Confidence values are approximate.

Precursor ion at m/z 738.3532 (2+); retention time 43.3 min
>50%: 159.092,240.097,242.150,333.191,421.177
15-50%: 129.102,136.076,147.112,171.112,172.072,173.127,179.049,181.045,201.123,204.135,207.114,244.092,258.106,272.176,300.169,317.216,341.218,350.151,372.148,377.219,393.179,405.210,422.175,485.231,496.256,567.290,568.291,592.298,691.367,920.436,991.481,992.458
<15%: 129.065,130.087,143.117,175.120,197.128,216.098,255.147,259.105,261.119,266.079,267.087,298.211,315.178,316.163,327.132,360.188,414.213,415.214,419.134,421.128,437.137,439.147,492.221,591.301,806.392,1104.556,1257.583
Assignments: y1 +K at 147.11; y6 at 691.37; y7 +D at 806.39; y8 +N at 920.44; y9 +A at 991.48; y10 +L at 1104.56; b1 +(cam)-A at 129.07; b2 +D at 244.09; b3 +Q at 372.15; b4 +L at 485.23; y1-H2O at 129.10; y1-NH3 at 130.09; a2 at 216.10
Leading candidate: (cam)-ADQLANDTENSLK (0.75); (cam)-ADQLANDTENSIK (0.15)
Mass alone cannot separate the I and L versions.
Precursor neutral mass: 1474.692 Da

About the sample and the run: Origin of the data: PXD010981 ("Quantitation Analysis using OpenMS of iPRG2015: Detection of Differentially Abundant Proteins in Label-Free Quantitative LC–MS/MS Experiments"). The sample was sourced from Saccharomyces cerevisiae. Peptides were produced with trypsin as the protease. Instrument = Q Exactive; fragmentation = HCD.